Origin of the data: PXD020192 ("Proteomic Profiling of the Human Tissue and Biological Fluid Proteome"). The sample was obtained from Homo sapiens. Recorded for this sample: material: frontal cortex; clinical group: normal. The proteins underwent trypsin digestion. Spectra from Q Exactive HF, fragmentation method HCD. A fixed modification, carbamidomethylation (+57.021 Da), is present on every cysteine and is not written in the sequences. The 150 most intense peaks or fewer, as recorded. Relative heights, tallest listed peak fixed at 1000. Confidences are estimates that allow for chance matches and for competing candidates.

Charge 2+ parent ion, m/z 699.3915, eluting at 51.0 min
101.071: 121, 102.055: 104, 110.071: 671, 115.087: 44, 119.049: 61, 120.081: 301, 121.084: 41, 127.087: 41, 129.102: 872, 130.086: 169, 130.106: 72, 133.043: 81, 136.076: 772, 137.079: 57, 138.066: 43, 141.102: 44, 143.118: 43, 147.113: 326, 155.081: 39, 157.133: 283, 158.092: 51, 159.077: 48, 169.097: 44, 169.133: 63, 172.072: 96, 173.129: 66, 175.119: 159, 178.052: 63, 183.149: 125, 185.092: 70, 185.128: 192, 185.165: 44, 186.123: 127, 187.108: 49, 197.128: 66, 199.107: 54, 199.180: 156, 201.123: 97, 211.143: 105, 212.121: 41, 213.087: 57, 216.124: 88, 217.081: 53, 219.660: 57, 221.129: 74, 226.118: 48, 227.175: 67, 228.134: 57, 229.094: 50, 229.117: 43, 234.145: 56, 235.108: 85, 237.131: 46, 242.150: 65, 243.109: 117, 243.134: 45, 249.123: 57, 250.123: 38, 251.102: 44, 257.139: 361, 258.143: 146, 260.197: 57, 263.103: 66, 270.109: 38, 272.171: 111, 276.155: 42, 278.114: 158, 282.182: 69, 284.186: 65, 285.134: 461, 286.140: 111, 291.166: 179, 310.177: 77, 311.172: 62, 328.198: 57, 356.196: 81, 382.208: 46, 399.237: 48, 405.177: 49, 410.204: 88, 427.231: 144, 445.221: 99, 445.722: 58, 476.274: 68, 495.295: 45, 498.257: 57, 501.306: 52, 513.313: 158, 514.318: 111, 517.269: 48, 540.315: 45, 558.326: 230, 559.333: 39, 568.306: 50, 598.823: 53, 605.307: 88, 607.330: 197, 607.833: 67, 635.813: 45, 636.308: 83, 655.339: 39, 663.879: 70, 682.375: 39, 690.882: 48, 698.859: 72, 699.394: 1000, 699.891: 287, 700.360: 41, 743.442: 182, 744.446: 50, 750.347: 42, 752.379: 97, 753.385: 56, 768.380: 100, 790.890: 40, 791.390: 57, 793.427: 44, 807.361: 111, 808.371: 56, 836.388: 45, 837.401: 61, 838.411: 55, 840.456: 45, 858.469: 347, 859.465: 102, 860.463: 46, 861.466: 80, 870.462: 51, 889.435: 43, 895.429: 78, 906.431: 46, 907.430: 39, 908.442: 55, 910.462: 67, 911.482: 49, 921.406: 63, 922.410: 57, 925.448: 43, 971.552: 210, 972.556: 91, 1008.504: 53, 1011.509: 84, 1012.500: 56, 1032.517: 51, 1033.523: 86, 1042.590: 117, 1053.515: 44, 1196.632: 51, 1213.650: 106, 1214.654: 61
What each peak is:
y1-H2O: 129.102
y1-NH3: 130.086
y1-H2O iso1: 130.106
y1: 147.113
a2: 157.133
b2: 185.128
y2: 234.145
b3: 242.150
internal GNA: 243.109
internal IGS: 258.143
internal IDG: 286.140
y3: 291.166
a4: 328.198
b4: 356.196
a5: 399.237
b5-NH3: 410.204
b5: 427.231
y5: 501.306
b6: 540.315
y6: 558.326
y6 iso1: 559.333
y13-NH3^2: 598.823
y13^2: 607.330
y13^2 iso1: 607.833
b7: 655.339
y14^2: 663.879
precursor-NH3^2: 690.882
precursor^2: 699.394
precursor^2 iso1: 699.891
y8: 743.442
y8 iso1: 744.446
b9: 840.456
y9: 858.469
y9 iso1: 859.465
y9 iso2: 860.463
y10: 971.552
y10 iso1: 972.556
y11: 1042.590
y13-NH3: 1196.632
y13: 1213.650
y13 iso1: 1214.654
Call: ALGNAIDGKGPIGSK (secure, 99%)
Molecular formula: C60H104N18O20
Calculated monoisotopic mass: 1396.7674 Da
Mass error: +0.7 ppm
Share of listed intensity explained: 41%
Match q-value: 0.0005
Source protein: ATP synthase F(1) complex subunit alpha, mitochondrial (ATP5F1A, P25705)
Position in protein: 153-167
Species: Homo sapiens
Observed mass: 1396.768 Da
Order not fixed by the main ion series: G8-K9, P11-I12